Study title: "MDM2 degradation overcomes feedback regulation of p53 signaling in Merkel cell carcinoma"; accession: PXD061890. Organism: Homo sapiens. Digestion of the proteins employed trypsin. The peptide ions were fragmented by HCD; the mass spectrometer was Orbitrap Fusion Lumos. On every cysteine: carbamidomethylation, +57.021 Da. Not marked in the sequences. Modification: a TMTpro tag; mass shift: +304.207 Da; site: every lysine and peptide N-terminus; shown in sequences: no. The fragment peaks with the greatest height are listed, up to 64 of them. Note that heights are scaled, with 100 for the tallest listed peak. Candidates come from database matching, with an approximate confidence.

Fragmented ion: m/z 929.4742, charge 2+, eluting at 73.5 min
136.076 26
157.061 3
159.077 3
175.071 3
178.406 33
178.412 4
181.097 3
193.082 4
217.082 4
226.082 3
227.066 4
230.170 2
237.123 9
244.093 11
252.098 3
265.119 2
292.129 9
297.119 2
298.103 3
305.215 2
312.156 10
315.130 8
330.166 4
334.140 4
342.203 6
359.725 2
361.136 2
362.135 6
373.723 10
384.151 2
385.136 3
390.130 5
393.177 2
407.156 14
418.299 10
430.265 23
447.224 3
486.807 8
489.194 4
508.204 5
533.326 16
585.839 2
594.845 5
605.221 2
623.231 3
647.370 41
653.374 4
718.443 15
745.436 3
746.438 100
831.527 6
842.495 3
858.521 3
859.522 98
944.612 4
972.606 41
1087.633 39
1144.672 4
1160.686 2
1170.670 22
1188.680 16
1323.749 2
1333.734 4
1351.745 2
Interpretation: LDNVLLDTYQDASS - 99%
PTMs: only the fixed ones; Calculated mass: 1856.9328 Da; Share of listed intensity explained: 78%; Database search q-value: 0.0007; Protein match: O-phosphoseryl-tRNA(Sec) selenium transferase (SEPSECS, Q9HD40); Residues: 488-501; Order not shown by the fragments: Q10-A12
Peaks accounted for: 136.076: immonium Y, 159.077: internal-AS, 175.071: y2-H2O, 193.082: y2, 217.082: internal-DT, 237.123: internal-TY-CO, 244.093: internal-QD, 265.119: internal-TY, 292.129: internal-YQ, 305.215: cleaved tag, 312.156: internal-LDT-H2O, 315.130: internal-QDA, 330.166: internal-LDT, 342.203: internal-LLD, 361.136: y4-H2O, 393.177: internal-TYQ, 407.156: internal-YQD, 418.299: b1, 489.194: y5-H2O, 508.204: internal-DTYQ, 533.326: b2, 647.370: b3, 718.443: a4, 746.438: b4, 831.527: a5, 842.495: b5-NH3, 859.522: b5, 944.612: a6, 972.606: b6, 1087.633: b7, 1160.686: a8, 1170.670: b8-H2O, 1188.680: b8, 1323.749: a9, 1333.734: b9-H2O, 1351.745: b9